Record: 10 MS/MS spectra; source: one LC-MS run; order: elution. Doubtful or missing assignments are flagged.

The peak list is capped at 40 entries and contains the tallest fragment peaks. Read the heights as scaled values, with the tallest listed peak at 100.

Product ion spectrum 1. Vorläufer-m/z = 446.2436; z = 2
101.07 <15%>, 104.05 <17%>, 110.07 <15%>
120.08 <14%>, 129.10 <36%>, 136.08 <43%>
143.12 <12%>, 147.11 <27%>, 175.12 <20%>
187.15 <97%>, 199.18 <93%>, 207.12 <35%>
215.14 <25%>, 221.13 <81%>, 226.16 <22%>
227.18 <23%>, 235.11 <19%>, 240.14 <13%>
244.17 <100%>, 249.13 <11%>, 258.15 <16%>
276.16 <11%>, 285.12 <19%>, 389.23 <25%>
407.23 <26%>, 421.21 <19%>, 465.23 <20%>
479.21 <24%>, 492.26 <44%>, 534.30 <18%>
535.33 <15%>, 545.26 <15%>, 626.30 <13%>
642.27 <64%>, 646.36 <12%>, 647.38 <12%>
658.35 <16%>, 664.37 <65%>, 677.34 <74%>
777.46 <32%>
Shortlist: no reliable match
Neutral mass: 890.473 Da

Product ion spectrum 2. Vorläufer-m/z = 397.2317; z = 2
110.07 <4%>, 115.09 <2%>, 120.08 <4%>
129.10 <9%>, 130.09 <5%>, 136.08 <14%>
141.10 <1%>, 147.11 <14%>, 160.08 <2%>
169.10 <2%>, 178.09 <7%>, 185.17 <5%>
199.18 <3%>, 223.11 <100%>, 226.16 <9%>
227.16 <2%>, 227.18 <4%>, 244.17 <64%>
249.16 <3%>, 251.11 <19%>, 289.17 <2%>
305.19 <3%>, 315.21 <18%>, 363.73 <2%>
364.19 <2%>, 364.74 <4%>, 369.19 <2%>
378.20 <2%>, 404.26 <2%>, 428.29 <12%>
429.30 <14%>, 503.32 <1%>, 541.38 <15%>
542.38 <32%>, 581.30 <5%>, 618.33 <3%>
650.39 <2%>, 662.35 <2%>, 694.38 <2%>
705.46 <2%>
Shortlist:
  VLFETGK | likely
Neutral mass: 792.449 Da
Ion assignments:
120.08,F immonium
129.10,y1-H2O
130.09,y1-NH3
147.11,y1
185.17,a2
305.19,y3
581.30,y5
694.38,y6

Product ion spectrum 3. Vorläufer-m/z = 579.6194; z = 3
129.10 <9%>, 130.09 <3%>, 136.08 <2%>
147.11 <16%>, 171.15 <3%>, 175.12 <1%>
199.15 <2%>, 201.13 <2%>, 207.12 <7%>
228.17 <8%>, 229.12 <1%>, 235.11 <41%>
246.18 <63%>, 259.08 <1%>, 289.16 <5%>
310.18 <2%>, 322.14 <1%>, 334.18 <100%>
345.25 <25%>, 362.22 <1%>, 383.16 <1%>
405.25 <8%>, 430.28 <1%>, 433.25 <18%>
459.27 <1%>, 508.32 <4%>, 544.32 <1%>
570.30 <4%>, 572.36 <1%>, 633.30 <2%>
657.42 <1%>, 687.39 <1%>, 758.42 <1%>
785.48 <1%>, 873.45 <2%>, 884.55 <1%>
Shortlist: no peptide assigned
Neutral mass: 1735.836 Da

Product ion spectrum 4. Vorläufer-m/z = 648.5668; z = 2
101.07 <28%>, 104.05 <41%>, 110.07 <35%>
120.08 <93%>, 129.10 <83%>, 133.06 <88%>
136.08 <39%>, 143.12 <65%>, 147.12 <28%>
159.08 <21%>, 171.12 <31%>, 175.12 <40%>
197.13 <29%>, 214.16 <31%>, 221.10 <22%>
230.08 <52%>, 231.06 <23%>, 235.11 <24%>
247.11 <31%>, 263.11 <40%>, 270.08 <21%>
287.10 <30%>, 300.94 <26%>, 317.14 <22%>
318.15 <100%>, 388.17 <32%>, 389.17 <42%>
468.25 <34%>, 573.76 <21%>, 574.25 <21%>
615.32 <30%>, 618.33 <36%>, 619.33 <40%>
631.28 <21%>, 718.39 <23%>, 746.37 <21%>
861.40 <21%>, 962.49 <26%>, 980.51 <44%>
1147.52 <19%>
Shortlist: no reliable match
Neutral mass: 1295.119 Da

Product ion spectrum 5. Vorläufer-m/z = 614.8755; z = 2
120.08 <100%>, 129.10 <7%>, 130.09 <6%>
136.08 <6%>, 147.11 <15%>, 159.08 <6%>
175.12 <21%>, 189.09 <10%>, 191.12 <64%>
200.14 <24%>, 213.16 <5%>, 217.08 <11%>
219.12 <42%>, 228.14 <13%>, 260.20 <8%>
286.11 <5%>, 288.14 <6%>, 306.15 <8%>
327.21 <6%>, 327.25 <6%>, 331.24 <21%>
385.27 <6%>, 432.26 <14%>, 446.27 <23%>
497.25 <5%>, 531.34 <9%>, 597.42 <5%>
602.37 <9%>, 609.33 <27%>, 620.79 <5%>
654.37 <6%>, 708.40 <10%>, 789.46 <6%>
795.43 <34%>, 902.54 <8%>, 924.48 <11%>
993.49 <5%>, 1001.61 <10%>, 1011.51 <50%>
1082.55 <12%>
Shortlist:
  NIVINQTVTVK | probable
Calculated monoisotopic mass: 1227.7187 Da
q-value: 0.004
Neutral mass: 1227.736 Da
Ion assignments:
129.10,y1-H2O
130.09,y1-NH3
147.11,y1
200.14,a2
228.14,b2
327.21,b3
789.46,y7
902.54,y8
1001.61,y9

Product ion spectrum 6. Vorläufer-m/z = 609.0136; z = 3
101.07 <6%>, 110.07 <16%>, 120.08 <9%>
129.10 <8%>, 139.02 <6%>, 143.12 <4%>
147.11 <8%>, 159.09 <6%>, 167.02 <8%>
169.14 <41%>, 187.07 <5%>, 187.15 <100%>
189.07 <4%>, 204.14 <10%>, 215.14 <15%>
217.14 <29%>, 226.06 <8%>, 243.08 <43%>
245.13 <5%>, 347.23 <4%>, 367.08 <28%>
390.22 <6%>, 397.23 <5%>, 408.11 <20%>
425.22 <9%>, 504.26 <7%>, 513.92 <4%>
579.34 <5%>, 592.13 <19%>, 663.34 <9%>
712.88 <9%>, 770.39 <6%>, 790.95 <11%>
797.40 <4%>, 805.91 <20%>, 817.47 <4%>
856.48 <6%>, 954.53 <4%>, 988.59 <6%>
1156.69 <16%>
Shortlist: not identified
Neutral mass: 1824.019 Da

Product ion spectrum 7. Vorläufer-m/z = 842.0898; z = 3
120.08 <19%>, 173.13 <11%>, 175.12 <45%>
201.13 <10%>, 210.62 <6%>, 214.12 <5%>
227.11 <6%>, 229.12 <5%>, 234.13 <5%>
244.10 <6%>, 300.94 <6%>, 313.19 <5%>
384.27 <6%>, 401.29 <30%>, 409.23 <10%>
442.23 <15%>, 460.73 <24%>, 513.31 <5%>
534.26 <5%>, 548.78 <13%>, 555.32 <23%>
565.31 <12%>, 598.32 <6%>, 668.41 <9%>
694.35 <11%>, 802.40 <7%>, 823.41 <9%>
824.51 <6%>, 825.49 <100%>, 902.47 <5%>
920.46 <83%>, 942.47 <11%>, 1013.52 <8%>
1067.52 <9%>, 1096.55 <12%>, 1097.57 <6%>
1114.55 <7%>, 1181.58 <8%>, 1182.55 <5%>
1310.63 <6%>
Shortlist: no confident match
Neutral mass: 2523.248 Da

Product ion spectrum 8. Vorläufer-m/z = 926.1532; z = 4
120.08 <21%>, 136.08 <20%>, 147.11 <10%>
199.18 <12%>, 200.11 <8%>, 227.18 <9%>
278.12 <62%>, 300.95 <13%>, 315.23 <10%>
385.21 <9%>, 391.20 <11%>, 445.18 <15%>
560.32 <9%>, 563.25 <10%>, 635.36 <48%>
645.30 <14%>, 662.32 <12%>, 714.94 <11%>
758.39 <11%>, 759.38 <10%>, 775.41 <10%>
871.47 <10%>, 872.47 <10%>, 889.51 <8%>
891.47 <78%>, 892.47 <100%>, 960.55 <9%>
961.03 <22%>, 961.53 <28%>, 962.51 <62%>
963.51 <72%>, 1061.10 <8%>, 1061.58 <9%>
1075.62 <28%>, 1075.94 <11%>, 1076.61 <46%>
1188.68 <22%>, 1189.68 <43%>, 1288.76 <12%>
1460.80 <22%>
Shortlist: not identified
Neutral mass: 3700.584 Da

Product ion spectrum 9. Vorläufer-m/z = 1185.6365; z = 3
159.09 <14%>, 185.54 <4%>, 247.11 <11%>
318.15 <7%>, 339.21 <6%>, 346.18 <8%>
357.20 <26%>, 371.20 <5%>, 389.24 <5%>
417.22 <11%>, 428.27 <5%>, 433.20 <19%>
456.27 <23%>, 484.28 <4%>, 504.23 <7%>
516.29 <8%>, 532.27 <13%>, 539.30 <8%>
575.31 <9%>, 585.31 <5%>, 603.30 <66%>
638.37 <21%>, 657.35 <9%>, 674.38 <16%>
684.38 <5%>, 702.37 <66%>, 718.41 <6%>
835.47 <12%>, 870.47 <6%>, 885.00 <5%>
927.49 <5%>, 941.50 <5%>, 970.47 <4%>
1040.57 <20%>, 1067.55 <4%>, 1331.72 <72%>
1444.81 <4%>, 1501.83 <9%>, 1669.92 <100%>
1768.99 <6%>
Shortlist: no reliable match
Neutral mass: 3553.888 Da

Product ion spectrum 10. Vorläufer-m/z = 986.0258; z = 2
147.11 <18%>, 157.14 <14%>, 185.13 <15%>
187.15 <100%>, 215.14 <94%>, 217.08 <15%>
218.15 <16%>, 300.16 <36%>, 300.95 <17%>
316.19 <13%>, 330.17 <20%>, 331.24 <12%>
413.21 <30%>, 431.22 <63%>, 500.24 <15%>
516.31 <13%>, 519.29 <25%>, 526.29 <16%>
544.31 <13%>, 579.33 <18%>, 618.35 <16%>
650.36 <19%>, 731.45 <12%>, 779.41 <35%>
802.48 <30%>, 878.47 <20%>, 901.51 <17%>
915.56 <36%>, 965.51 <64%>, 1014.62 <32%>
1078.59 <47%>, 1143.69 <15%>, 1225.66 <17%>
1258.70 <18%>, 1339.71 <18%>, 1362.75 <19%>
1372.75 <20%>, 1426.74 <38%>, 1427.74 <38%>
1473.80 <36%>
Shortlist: no peptide assigned
Neutral mass: 1970.037 Da

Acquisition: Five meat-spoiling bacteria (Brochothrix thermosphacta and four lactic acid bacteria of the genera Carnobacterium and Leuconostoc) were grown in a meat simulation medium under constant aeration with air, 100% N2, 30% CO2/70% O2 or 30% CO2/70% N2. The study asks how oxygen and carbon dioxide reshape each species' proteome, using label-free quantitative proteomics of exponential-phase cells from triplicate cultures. Conditions of this sample: material: bacterial cells; medium: meat simulation medium; time: exponential growth phase. The protease used was trypsin. Mass spectrometer Q Exactive HF-X, fragmentation HCD.